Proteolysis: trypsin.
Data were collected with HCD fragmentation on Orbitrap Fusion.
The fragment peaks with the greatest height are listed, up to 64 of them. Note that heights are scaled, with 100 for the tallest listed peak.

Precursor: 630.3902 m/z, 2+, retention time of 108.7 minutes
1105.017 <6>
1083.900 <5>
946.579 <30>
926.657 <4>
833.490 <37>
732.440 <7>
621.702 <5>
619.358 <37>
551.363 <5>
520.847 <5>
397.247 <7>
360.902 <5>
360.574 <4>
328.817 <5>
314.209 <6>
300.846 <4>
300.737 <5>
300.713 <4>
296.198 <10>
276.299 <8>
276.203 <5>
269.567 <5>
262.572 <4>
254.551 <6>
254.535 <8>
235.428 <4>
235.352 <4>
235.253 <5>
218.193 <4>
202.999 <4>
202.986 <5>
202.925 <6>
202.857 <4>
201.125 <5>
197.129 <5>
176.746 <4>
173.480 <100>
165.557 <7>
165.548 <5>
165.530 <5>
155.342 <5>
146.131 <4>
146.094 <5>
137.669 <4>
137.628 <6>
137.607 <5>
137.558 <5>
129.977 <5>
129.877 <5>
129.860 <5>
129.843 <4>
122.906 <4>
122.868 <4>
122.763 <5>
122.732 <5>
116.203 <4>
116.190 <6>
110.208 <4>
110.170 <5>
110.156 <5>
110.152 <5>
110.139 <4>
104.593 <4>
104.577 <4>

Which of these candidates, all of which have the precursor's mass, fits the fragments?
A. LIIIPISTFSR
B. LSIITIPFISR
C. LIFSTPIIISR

B fits best.

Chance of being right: 99%
Peak identities: 833.490 y(7)+, 619.358 y(5)+, 946.579 y(8)+, 296.198 b(3)-H2O+, 732.440 y(6)+, 314.209 b(3)+, 201.125 b(2)+